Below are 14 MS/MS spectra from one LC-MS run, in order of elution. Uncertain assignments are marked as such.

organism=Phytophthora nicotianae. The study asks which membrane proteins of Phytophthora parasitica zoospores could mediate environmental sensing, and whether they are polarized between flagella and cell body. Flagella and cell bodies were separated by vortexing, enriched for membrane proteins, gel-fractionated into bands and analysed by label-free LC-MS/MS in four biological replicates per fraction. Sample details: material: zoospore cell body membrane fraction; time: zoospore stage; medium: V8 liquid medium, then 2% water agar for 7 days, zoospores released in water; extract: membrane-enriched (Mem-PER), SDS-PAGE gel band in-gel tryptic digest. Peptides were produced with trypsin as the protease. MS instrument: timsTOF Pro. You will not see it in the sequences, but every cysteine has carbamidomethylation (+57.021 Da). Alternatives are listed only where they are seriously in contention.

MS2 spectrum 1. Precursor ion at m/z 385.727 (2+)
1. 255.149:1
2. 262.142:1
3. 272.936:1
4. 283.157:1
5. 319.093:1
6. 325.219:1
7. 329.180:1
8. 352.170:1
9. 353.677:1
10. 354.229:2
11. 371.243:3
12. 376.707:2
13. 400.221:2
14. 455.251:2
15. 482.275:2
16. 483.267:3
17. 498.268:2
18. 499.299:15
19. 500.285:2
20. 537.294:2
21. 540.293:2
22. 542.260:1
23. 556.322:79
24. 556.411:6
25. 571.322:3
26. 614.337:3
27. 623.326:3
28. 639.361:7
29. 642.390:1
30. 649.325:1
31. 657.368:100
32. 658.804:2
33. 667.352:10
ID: LTGQVPR (0.90)
Formula: C33H59N11O10
Explained intensity: 78%
Annotation: y2-NH3 at 255.149, y3 at 371.243, b4 at 400.221, y4-NH3 at 482.275, y4 at 499.299, y5 at 556.322, y6-H2O at 639.361, y6 at 657.368

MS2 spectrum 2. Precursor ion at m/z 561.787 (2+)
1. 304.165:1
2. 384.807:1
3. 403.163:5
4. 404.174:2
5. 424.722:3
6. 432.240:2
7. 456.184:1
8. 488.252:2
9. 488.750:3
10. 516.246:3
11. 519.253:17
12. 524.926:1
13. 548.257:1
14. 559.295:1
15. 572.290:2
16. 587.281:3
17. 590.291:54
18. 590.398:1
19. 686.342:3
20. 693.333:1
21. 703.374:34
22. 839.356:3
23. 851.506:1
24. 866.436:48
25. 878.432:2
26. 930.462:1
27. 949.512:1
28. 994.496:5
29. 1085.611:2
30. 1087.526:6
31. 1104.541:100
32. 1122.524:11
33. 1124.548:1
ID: QQYLASQER (0.90)
Formula: C47H75N15O17
Explained intensity: 55%
Annotation: y2 at 304.165, b3-NH3 at 403.163, y7-H2O^2 at 424.722, y8-H2O^2 at 488.750, b4-NH3 at 516.246, y4 at 519.253, b5-NH3 at 587.281, y5 at 590.291, y6-NH3 at 686.342, y6 at 703.374, y7 at 866.436, y8 at 994.496

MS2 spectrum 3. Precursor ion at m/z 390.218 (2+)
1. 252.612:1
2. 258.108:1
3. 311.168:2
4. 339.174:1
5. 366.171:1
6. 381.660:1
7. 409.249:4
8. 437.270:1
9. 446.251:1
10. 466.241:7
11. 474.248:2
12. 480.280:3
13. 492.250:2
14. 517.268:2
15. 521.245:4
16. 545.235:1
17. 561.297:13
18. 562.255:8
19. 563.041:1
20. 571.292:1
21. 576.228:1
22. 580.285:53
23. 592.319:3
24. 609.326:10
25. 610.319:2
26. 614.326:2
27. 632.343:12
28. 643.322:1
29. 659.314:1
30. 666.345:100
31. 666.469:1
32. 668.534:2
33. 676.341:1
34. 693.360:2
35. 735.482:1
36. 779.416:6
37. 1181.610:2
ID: IGEAVYK (0.65)
Annotation: int GEA at 258.108, y3 at 409.249, y4 at 480.280, y5 at 609.326, y6 at 666.345

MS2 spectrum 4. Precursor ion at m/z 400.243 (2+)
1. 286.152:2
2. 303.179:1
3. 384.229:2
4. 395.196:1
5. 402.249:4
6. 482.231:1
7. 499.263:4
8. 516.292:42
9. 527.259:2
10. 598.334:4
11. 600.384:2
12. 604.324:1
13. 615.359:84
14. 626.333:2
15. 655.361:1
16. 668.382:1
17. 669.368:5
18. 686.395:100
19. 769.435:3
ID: IAVNVQR (0.98)
Formula: C34H62N12O10
Explained intensity: 94%
Annotation: y2-NH3 at 286.152, y2 at 303.179, int AVNV at 384.229, y3 at 402.249, y4-NH3 at 499.263, y4 at 516.292, y5-NH3 at 598.334, y5 at 615.359, y6-NH3 at 669.368, y6 at 686.395

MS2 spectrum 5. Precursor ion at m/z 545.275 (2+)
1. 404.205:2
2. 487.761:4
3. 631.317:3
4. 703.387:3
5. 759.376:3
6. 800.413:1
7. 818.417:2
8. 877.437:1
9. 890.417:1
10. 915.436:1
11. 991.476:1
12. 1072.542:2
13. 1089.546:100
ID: DRDAPGGVFR (0.90)
Formula: C46H72N16O15
Explained intensity: 89%
Annotation: y9^2 at 487.761, y7 at 703.387, y8-H2O at 800.413, y8 at 818.417, b9 at 915.436, precursor at 1089.546

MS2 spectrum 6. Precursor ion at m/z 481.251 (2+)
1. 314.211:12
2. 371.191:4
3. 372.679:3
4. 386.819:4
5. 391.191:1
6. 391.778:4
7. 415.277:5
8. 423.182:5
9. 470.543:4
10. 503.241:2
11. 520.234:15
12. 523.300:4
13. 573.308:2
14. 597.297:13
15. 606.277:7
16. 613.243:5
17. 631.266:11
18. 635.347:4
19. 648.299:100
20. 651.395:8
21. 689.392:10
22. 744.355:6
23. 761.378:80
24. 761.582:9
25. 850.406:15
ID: SLLQESER (0.90)
Formula: C39H68N12O16
Explained intensity: 69%
Annotation: b3 at 314.211, int LQE at 371.191, y6-NH3^2 at 372.679, y3 at 391.191, y4 at 520.234, y5-NH3 at 631.266, y5 at 648.299, y6-NH3 at 744.355, y6 at 761.378

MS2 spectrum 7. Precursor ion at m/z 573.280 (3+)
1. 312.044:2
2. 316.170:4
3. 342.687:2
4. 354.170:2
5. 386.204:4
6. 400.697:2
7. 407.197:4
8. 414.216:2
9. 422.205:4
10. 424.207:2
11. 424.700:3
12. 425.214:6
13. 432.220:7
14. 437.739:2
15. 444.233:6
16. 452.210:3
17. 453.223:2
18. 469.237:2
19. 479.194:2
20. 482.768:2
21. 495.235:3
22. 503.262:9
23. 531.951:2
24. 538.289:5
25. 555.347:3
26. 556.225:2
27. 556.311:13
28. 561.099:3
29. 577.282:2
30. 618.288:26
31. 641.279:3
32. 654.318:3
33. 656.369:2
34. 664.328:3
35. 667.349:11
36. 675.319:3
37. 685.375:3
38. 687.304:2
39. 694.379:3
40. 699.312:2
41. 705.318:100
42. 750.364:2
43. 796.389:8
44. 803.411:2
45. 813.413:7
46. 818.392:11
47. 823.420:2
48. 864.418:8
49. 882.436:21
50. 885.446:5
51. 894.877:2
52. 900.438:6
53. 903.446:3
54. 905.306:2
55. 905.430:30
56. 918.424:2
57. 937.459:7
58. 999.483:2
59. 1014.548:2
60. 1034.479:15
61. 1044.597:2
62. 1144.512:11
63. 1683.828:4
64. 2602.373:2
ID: unknown
Some peaks fit a peptide that may have been co-isolated: QISNLQQSISDAEQR/3 at m/z 572.95, with y3 at 432.220, b5 at 556.311, y5 at 618.288, y6 at 705.318, y8 at 905.430

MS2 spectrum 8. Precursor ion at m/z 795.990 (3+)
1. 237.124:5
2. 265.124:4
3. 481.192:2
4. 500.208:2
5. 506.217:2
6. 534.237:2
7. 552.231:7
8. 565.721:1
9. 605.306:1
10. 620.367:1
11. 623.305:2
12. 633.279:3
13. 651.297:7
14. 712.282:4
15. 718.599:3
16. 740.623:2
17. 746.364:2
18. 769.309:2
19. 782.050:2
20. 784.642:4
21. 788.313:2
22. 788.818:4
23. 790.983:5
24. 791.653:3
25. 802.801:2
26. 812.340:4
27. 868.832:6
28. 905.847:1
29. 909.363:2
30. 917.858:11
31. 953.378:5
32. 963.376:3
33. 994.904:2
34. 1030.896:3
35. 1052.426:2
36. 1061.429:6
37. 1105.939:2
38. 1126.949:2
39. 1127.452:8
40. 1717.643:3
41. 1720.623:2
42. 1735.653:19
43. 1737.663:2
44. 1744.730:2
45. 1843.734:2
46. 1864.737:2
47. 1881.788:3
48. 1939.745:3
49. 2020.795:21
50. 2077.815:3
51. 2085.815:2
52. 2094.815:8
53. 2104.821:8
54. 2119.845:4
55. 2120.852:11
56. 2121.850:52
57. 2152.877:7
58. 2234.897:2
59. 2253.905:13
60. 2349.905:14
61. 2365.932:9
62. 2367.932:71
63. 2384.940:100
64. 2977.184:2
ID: no peptide assigned

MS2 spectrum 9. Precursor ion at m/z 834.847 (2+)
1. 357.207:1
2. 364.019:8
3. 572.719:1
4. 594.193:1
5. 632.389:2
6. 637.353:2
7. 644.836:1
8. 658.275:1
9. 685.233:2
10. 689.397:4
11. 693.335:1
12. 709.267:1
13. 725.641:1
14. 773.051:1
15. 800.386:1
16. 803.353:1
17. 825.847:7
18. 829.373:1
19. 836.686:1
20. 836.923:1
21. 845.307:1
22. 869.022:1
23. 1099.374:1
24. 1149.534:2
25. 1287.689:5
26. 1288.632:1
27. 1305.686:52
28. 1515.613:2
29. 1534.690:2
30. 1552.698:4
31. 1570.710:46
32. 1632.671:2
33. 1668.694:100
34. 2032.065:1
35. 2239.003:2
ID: not identified

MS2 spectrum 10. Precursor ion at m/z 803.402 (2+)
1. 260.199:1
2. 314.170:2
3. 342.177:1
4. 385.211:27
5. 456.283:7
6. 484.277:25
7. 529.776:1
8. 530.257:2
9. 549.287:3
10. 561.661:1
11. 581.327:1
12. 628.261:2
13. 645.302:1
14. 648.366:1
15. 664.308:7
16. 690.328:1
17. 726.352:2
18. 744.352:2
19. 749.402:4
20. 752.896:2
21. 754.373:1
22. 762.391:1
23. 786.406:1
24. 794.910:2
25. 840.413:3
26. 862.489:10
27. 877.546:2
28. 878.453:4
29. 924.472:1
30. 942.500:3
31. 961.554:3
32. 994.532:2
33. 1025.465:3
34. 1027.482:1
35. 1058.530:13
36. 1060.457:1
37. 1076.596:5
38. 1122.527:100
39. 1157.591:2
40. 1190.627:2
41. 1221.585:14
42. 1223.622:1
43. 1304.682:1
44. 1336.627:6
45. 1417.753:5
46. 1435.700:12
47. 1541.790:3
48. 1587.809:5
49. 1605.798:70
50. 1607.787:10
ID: not identified
Some peaks fit a peptide that may have been co-isolated: TSLNNDVLTSTEAIK/2 at m/z 803.42, with y2 at 260.199, b5 at 530.257, b7 at 744.352, y7 at 749.402, y8 at 862.489, y9 at 961.554, y11 at 1190.627, y13 at 1417.753

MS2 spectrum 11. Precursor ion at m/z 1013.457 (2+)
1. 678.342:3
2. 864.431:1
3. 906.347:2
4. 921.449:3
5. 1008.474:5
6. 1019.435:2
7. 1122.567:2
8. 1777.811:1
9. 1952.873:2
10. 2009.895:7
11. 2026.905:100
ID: unidentified

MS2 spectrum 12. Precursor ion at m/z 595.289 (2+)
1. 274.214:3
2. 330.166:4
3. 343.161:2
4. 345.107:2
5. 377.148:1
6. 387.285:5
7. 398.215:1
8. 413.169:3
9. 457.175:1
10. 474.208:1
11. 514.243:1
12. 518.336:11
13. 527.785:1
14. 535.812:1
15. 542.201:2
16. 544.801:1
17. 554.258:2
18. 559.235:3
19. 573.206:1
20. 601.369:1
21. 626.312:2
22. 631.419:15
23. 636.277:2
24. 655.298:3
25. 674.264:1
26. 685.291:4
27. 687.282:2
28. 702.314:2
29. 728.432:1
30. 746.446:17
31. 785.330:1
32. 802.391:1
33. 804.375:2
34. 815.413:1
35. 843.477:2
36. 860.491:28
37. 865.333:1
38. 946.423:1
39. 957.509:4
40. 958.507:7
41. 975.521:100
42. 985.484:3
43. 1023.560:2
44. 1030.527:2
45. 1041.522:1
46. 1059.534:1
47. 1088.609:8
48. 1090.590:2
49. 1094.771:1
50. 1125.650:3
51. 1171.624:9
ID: unknown

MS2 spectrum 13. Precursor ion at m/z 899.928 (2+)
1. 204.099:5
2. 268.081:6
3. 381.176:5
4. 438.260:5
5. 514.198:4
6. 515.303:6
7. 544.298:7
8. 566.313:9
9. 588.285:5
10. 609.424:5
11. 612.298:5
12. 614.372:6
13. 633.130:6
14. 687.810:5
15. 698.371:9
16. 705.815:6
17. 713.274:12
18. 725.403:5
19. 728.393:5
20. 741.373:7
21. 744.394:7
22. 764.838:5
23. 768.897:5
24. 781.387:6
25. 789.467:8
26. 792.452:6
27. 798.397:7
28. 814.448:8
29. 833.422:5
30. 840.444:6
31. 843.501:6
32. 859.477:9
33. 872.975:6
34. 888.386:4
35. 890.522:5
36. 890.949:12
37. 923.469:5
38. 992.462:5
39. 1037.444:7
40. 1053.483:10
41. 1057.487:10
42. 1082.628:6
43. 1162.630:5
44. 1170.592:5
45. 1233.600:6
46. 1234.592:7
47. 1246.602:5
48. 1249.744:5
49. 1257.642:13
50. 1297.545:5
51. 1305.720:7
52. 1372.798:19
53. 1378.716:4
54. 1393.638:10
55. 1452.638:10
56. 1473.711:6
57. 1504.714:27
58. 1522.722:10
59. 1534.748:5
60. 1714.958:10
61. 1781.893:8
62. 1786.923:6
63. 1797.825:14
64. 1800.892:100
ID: no reliable match

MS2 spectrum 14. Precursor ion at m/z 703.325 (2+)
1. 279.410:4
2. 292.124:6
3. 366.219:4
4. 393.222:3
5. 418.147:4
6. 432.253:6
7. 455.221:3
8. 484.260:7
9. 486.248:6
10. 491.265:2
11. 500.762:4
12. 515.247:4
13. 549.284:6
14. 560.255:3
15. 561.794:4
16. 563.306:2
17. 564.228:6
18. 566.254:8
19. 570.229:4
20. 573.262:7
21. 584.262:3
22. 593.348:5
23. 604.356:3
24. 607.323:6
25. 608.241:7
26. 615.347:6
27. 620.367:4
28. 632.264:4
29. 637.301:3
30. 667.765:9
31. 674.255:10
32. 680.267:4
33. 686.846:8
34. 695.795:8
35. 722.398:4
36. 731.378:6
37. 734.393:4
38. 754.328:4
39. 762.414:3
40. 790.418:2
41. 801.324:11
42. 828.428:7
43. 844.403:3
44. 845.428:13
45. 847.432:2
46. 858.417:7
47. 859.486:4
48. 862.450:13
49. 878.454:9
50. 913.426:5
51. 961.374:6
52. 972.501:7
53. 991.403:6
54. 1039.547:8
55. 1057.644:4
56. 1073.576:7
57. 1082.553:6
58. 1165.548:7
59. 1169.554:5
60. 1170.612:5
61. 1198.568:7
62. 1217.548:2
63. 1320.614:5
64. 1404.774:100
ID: unknown